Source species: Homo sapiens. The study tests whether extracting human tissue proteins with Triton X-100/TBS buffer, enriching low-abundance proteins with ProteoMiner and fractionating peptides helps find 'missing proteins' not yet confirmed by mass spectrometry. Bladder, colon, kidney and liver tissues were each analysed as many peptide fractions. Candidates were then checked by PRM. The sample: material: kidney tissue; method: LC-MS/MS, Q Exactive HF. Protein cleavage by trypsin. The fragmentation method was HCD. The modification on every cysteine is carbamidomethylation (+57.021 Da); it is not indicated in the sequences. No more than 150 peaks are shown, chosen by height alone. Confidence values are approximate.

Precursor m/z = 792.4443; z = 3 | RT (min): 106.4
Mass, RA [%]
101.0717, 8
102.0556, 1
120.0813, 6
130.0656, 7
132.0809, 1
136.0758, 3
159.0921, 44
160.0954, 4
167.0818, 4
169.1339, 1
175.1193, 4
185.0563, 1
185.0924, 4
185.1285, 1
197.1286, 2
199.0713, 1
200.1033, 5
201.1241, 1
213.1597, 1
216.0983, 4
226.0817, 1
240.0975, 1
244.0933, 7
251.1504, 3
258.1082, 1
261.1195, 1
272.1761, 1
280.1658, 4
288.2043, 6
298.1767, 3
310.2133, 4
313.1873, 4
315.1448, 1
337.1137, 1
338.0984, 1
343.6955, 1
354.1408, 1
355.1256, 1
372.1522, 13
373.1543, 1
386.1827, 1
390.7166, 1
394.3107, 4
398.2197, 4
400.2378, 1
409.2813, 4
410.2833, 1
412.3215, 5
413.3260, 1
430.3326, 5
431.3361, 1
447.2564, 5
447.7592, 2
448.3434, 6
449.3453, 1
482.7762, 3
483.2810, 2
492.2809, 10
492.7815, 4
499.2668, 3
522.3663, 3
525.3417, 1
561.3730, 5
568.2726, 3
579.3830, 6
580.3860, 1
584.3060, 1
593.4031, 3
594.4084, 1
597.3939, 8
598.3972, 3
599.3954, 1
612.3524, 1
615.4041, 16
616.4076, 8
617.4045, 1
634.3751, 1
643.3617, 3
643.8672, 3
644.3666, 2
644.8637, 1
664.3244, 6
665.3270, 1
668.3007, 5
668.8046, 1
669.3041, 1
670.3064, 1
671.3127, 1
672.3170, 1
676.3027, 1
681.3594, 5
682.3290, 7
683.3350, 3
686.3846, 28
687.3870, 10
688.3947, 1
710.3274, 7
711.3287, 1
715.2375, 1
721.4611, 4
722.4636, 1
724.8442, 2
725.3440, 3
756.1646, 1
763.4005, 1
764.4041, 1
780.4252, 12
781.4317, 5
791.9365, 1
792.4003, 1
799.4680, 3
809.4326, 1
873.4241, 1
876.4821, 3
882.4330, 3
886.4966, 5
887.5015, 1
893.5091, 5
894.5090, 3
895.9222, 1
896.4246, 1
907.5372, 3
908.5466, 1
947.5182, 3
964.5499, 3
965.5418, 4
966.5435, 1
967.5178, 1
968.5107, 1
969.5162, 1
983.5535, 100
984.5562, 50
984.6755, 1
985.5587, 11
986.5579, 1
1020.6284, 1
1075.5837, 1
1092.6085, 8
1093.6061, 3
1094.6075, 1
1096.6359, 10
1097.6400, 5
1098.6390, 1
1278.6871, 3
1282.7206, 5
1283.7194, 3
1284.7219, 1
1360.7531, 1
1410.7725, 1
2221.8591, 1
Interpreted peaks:
m/z 175.1193: y1 +R
m/z 288.2043: y2 +L
m/z 686.3846: y6
m/z 343.6955: y6++
m/z 799.4680: y7 +L
m/z 400.2378: y7++
m/z 886.4966: y8 +S
m/z 983.5535: y9 +P
m/z 492.2809: y9++
m/z 1096.6359: y10 +L
m/z 1282.7206: y11 +W
m/z 1410.7725: y12 +Q
m/z 244.0933: b2 +NE
m/z 372.1522: b3 +Q
m/z 568.2726: b5 +PV
m/z 681.3594: b6 +L
m/z 780.4252: b7 +V
m/z 893.5091: b8 +L
m/z 964.5499: b9 +A
m/z 1092.6085: b10 +Q
m/z 1278.6871: b11 +W
m/z 965.5418: y9-H2O
m/z 226.0817: b2-H2O
m/z 354.1408: b3-H2O
m/z 355.1256: b3-NH3
m/z 664.3244: b6-NH3
m/z 763.4005: b7-NH3
m/z 876.4821: b8-NH3
m/z 947.5182: b9-NH3
m/z 1075.5837: b10-NH3
m/z 216.0983: a2
m/z 167.0818: PS-H2O internal
m/z 169.1339: PV-CO internal
m/z 185.0924: PS internal
m/z 185.1285: LA internal
m/z 197.1286: PV internal
m/z 200.1033: AQ internal
m/z 201.1241: SL internal
m/z 213.1597: VL internal
m/z 240.0975: EQ-H2O internal
m/z 258.1082: EQ internal
m/z 280.1658: LPS-H2O internal
m/z 298.1767: LPS internal
m/z 310.2133: PVL internal
m/z 313.1873: LAQ internal
m/z 315.1448: QW internal
m/z 386.1827: AQW internal
m/z 409.2813: PVLV internal
m/z 499.2668: LAQW internal
m/z 522.3663: PVLVL internal
m/z 593.4031: PVLVLA internal
m/z 101.0717: Imm-Q
m/z 102.0556: Imm-E
m/z 159.0921: Imm-W
m/z 160.0954: Imm-W M+1
m/z 373.1543: b3 M+1
m/z 410.2833: PVLV internal M+1
m/z 492.7815: y9++ M+1
m/z 594.4084: PVLVLA internal M+1
m/z 665.3270: b6-NH3 M+1
m/z 687.3870: y6 M+1
m/z 688.3947: y6 M+2
m/z 764.4041: b7-NH3 M+1
m/z 781.4317: b7 M+1
m/z 887.5015: y8 M+1
m/z 894.5090: b8 M+1
m/z 966.5435: y9-H2O M+1
m/z 984.5562: y9 M+1
m/z 985.5587: y9 M+2
m/z 986.5579: y9 M+3
m/z 1093.6061: b10 M+1
m/z 1094.6075: b10 M+2
m/z 1097.6400: y10 M+1
m/z 1098.6390: y10 M+2
m/z 1283.7194: y11 M+1
m/z 1284.7219: y11 M+2
Leading candidate: NEQPVLVLAQWLPSLPTAELR via the M+1 peak (90%)
Modified residues: none
Matched intensity: 71%
Taxon: Homo sapiens
Observed mass: 2374.311 Da (M+1 peak)
Order not fixed by the main ion series: N1-E2, P4-V5, P16-E19